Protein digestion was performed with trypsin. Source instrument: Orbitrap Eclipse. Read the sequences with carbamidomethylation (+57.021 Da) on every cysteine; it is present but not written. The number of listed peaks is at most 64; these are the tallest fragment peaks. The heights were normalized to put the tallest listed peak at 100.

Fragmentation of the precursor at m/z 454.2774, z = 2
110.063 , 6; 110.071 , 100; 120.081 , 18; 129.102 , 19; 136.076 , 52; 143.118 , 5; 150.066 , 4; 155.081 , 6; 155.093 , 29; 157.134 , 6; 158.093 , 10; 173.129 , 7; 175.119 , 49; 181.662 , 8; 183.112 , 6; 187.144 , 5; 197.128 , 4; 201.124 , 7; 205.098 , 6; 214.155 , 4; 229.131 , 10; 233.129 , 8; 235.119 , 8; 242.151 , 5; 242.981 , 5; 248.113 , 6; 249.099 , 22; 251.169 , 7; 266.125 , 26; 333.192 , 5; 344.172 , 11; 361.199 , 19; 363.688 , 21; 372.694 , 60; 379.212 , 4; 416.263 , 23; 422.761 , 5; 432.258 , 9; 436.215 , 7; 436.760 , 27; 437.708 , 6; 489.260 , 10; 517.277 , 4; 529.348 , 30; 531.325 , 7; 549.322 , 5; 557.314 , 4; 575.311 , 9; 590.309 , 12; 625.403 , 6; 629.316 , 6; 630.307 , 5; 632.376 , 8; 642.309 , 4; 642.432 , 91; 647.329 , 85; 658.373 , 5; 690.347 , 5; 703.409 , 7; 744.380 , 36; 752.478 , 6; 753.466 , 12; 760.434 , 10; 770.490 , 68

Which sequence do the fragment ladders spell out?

Precursor m/z 454.2774, charge 2+, neutral mass 906.540 Da.

For the y series, read from the C-terminus and start from water plus a proton (19.018):
y1 175.119: +156.101 = R
y? 416.263: +241.144 = tentatively L/I + Q, order unknown
y? 529.348: +113.085 = L/I
y? 642.432: +113.084 = L/I
y? 770.490: +128.058 = Q
Intact peptide (MH+) less the final y ion: 137.06 = H

We read the b series from the N-terminus, starting from a proton (1.007):
b2 266.125: +265.118 = tentatively H + Q, order unknown
b3 379.212: +113.087 = L/I
b5 549.322: +170.110 = tentatively A + V, or G + L/I, order unknown
Mass difference, last b ion to MH+ minus H2O: 340.21 = a stretch that the mass alone does not identify

Joining the ladders at b 549.322 and y 416.263: 57.03 = G
Joining the ladders at b 549.322 and y 175.119: 184.11 = tentatively A + L/I, order unknown

Partial sequence: HQLLG<184.11>R. I and L are not distinguished.

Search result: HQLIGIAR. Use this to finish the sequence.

IA weighs 184.121, for the gap of 184.11.
Calculated mass 906.540 Da; observed 906.540 Da.

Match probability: 0.99
Ion assignments: Imm-H (110.071); y1-NH3 (158.093); y1 (175.119); int QL-CO (214.155); y2-NH3 (229.131); int QL (242.151); b2-H2O (248.113); b2-NH3 (249.099); b2 (266.125); b3-H2O (361.199); b3 (379.212); y4 (416.263); y5 (529.348); b5 (549.322); y6-NH3 (625.403); y6 (642.432); y7-NH3 (753.466); y7 (770.490)
Another precursor seems to contribute: FGATVVSAR (2+), giving b2 (205.098); y3 (333.192); y4 (432.258); y5 (531.325); y6 (632.376); y7 (703.409); y8 (760.434)